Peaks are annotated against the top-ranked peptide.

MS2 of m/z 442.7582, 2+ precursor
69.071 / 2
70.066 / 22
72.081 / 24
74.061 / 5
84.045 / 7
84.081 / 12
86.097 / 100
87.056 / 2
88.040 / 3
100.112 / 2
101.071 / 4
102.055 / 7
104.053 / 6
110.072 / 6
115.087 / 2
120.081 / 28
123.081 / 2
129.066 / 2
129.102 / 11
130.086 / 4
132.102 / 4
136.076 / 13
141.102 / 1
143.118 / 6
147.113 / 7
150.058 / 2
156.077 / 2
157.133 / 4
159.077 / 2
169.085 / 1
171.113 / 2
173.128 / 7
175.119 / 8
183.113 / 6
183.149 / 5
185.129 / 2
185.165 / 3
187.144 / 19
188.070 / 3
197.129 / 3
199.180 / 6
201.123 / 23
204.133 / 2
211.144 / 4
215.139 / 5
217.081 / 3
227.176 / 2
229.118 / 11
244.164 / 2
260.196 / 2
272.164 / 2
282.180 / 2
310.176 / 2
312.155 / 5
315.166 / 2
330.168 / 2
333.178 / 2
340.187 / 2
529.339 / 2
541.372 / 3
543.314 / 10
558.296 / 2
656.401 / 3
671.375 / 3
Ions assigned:
147.113	y1
204.133	y2
333.178	y3
543.314	y5
272.164	y5++
656.401	y6
229.118	b2
129.102	y1-H2O
130.086	y1-NH3
315.166	y3-H2O
88.040	a1
201.123	a2
183.149	int. LP-CO
199.180	int. LL-CO
211.144	int. LP
227.176	int. LL
340.187	int. PLE
70.066	imm. P
84.045	imm. E-H2O
84.081	imm. K-NH3
86.097	imm. L/I
102.055	imm. E
Putative IDs:
- DLLPLEGK, fairly high
Mods: none
Intensity explained: 54%
Cleavages seen: 5 of 7
Protein match: Kinase, NEK (GL50803_0096878, A8BUX7)
Position in protein: 631-638
Species: Giardia intestinalis
Order taken from the database: D1-L2, P4-L5

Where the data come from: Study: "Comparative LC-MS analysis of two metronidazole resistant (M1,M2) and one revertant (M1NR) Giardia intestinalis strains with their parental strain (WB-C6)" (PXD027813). Sample from Giardia lamblia ATCC 50803. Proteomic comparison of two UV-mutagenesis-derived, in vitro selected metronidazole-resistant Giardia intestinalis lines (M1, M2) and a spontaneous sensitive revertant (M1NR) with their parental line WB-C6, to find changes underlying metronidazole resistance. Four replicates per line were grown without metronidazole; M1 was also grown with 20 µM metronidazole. Conditions of this sample: material: trophozoite cells; medium: TYI-S-33; strain: WB-C6; genotype: parental, metronidazole sensitive. For digestion, trypsin was used. Instrument: Q Exactive Plus (fragmentation by HCD).